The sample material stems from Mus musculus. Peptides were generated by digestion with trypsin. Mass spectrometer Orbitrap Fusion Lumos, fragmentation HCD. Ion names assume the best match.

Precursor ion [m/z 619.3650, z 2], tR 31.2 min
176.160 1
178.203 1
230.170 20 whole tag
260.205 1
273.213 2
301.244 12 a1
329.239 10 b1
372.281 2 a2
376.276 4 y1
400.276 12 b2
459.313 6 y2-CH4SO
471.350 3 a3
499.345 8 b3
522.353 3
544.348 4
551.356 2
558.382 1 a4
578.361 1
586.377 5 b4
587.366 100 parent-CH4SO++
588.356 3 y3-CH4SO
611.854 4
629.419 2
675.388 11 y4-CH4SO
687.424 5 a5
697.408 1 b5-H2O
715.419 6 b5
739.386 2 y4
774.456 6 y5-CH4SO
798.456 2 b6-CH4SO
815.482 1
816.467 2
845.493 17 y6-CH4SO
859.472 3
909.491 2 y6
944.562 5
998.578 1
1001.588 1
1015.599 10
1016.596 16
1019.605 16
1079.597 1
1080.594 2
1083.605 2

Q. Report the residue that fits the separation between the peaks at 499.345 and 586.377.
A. A residue mass of 87.032, that of serine (S), matches the observed gap of 87.032.

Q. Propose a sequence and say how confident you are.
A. (tmt)-VAVSEM(ox)K(tmt) - 0.99

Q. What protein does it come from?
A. Cytoplasmic aconitate hydratase (Aco1, P28271), residues 380 to 386.